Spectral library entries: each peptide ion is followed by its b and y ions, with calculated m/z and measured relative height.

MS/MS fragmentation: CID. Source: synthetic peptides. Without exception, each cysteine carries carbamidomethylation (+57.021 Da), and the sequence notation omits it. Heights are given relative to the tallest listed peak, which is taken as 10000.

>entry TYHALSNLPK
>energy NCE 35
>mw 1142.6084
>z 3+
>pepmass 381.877
idx,Ion m/z,RelativeIntensity,Annotation
1,147.113,619,y1
2,179.128,206,y3++
3,201.592,721,b3++
4,236.150,309,y4++
5,237.111,1649,b4++
6,244.166,4536,y2
7,265.118,309,b2
8,279.666,10000,y5++
9,293.653,2783,b5++
10,336.208,619,y6++
11,337.169,721,b6++
12,357.250,3093,y3
13,371.727,1547,y7++
14,394.190,309,b7++
15,402.177,928,b3
16,440.256,3298,y8++
17,450.732,1031,b8++
18,471.293,6909,y4
19,473.214,2681,b4
20,499.259,515,b9++
21,521.788,8350,y9++
22,558.325,7217,y5
23,586.298,1031,b5
24,671.409,412,y6
25,673.330,412,b6
26,742.446,515,y7
27,787.373,721,b7
28,900.457,206,b8

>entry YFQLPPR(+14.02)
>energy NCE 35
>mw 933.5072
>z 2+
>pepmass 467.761
idx,Ion m/z,RelativeIntensity,Annotation
1,189.135,1600,y1
2,286.187,600,y2
3,311.139,2900,b2
4,312.695,2200,y5++
5,383.240,10000,y3
6,386.229,500,y6++
7,439.198,5601,b3
8,496.324,4399,y4
9,552.282,6001,b4
10,624.383,5200,y5
11,649.334,200,b5
12,746.387,1000,b6

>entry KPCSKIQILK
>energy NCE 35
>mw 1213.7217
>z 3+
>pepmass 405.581
idx,Ion m/z,RelativeIntensity,Annotation
1,130.602,526,y2++
2,147.113,526,y1
3,226.155,351,b2
4,260.197,175,y2
5,307.715,526,y5++
6,357.702,175,b6++
7,373.281,351,y3
8,386.186,351,b3
9,473.218,175,b4
10,478.273,702,b8++
11,495.294,877,y8++
12,501.340,526,y4
13,534.815,1930,b9++
14,543.821,10000,y9++
15,601.313,526,b5
16,614.424,351,y5

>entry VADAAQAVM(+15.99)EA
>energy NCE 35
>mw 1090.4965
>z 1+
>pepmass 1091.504
idx,Ion m/z,RelativeIntensity,Annotation
1,366.133,300,y3
2,428.214,400,b5
3,465.201,200,y4
4,536.238,400,y5
5,556.273,1400,b6
6,627.310,3101,b7
7,664.297,1500,y6
8,726.378,6401,b8
9,735.334,800,y7
10,806.371,400,y8
11,873.413,4199,b9
12,921.398,700,y9
13,1002.456,10000,b10